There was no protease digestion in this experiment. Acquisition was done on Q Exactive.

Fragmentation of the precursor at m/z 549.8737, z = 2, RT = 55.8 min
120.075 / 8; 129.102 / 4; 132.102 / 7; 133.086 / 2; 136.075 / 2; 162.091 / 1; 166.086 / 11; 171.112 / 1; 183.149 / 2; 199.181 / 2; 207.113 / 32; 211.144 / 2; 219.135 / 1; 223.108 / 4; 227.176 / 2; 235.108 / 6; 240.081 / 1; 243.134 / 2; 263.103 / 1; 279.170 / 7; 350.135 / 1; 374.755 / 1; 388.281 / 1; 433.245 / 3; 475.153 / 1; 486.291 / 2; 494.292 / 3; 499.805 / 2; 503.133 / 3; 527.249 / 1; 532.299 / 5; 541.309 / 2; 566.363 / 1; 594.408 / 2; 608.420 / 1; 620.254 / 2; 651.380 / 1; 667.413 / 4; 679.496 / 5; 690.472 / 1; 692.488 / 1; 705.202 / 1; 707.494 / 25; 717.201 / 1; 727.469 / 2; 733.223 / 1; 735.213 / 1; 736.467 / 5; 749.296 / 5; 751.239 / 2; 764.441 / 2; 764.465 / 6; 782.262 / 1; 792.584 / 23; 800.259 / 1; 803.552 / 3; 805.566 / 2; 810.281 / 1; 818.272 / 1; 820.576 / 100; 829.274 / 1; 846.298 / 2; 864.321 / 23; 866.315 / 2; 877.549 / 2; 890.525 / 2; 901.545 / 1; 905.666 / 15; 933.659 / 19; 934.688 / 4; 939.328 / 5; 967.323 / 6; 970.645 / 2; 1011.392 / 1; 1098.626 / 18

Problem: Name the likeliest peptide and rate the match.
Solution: KPRIVLLIF - 0.99

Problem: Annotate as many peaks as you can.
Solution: y1 at 166.086; y2 at 279.170; b5 at 594.408; a6 at 679.496; b6-NH3 at 690.472; b6 at 707.494; a7 at 792.584; b7-NH3 at 803.552; b7 at 820.576; a8 at 905.666; b8 at 933.659; y8 at 970.645
Apparently also in the isolation window: TPAKVGLPIGF, 2+, precursor 550.33. Ions: y2 at 223.108; y4 at 433.245; b7 at 667.413; b8 at 764.465; b9 at 877.549; y9 at 901.545